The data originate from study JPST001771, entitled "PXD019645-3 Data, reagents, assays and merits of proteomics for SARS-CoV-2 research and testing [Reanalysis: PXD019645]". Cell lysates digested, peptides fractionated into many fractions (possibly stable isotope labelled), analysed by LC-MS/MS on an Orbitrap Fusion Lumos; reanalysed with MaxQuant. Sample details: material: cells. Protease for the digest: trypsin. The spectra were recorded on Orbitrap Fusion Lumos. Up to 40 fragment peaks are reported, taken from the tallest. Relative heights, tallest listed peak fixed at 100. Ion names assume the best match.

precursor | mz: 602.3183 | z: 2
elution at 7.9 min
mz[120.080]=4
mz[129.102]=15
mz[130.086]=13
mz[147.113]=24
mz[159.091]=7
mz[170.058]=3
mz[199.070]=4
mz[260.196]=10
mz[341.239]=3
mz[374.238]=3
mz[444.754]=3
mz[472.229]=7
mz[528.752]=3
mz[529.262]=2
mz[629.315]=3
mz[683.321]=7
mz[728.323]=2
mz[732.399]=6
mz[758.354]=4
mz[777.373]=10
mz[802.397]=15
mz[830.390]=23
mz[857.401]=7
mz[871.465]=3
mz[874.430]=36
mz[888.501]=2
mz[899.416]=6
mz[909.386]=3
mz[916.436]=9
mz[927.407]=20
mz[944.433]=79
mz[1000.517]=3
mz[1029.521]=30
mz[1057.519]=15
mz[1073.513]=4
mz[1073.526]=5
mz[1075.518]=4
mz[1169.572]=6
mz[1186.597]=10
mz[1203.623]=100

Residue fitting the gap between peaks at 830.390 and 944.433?
The spacing comes out at 114.043. That corresponds to asparagine (N), residue mass 114.043.

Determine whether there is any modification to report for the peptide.
No, nothing to report.

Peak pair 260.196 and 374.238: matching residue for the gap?
Observed difference: 114.042. Matching residue: asparagine (N). Residue mass: 114.043.

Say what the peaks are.
120.080 = immonium F | 129.102 = y(1)-H2O | 130.086 = y(1)-NH3 | 147.113 = y(1) | 159.091 = immonium W | 260.196 = y(2) | 374.238 = y(3) | 444.754 = y(7) 2+ | 472.229 = b(3) | 529.262 = b(8) 2+ | 683.321 = b(5) | 732.399 = y(6) | 802.397 = a(6) | 830.390 = b(6) | 888.501 = y(7) | 916.436 = a(7) | 927.407 = b(7)-NH3 | 944.433 = b(7) | 1000.517 = y(8)-NH3 | 1029.521 = a(8) | 1057.519 = b(8) | 1203.623 = precursor

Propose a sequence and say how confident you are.
WERPNFNIK (near certain, 99%)

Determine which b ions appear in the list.
b3, b5, b6, b7 and b8.

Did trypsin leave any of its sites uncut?
Zero missed sites.